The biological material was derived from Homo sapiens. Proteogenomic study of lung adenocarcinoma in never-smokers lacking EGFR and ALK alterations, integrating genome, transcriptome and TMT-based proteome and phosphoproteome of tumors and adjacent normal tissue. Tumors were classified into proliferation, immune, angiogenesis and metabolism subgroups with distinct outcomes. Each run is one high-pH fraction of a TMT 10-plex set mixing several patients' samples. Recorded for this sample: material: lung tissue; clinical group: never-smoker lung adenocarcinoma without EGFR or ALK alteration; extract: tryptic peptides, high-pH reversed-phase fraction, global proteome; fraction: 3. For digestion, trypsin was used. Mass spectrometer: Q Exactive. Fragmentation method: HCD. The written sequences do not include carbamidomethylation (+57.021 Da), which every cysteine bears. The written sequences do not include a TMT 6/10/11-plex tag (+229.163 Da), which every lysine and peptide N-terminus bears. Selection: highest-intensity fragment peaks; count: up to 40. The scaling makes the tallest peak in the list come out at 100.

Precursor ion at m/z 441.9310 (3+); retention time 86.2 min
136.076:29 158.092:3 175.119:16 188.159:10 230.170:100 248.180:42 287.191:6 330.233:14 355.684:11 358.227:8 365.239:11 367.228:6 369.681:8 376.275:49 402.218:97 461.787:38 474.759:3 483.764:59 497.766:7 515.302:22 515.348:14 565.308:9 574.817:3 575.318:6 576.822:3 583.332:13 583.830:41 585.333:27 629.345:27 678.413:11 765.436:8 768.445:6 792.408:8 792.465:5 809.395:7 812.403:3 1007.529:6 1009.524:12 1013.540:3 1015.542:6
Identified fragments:
136.076: imm Y
230.170: intact tag
287.191: b1
376.275: y1
402.218: b2
461.787: y5^2+
474.759: b6^2+
515.302: b3
515.348: y2-17
629.345: b4
678.413: y3-17
792.408: b5
Interpretation: GDLNYRK (99%)
Modified residues: only the fixed ones | Elemental formula: C53[13C]8H100N14[15N]2O16 | Calculated monoisotopic mass: 1322.7712 Da | Matched intensity: 53% | Backbone bonds with an ion: 6 of 6 | From protein: Damage-control phosphatase ARMT1 (ARMT1, Q9H993) | Protein positions: 366-372 | Species: Homo sapiens | Precursor neutral mass: 1322.771 Da | Stretches of unproven order: none